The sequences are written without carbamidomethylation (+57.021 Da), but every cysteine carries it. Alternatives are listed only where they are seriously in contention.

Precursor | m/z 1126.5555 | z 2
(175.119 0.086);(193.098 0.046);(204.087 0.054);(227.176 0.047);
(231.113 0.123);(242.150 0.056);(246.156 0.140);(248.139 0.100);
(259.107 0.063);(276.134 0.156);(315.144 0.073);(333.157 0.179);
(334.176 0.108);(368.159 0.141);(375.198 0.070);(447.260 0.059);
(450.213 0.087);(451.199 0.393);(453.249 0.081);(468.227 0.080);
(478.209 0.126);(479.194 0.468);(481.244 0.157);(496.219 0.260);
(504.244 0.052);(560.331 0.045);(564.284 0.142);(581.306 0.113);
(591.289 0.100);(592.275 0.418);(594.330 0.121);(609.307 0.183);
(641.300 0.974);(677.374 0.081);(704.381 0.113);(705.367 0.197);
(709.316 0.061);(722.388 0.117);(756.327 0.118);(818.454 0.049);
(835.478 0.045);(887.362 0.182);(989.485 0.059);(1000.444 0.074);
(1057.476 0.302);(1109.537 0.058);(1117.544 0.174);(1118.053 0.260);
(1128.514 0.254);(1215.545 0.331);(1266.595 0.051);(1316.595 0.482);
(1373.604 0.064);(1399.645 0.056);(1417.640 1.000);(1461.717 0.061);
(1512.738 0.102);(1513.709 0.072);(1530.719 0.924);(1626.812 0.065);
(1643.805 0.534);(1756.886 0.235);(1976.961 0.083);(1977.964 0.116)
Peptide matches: {"QFGYLILTTSAGIMDHEEAR": 0.99}
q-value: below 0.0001
Neutral mass: 2251.096 Da
Peak labels: 175.12 [y1], 227.18 [int. LI], 242.15 [int. AGI], 246.16 [y2], 248.14 [a2], 259.11 [b2-17], 276.13 [b2], 315.14 [b3-18], 333.16 [b3], 334.18 [int. GYL], 368.16 [int. FGY], 375.20 [y3], 447.26 [int. GYLI], 468.23 [a4], 478.21 [b4-18], 479.19 [b4-17], 481.24 [int. FGYL], 496.22 [b4], 504.24 [y4], 581.31 [a5], 591.29 [b5-18], 592.28 [b5-17], 609.31 [b5], 641.30 [y5], 704.38 [b6-18], 705.37 [b6-17], 709.32 [y13^2], 722.39 [b6], 756.33 [y6], 818.45 [b7-17], 835.48 [b7], 887.36 [y7], 1000.44 [y8], 1057.48 [y9], 1117.54 [precursor-18^2], 1118.05 [precursor-17^2], 1128.51 [y10], 1215.55 [y11], 1316.60 [y12], 1399.65 [y13-18], 1417.64 [y13], 1513.71 [y14-17], 1530.72 [y14], 1643.81 [y15], 1756.89 [y16], 1976.96 [y18], 1977.96 [y18 iso1]

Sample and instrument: Protease used: trypsin. Dissociation method: HCD.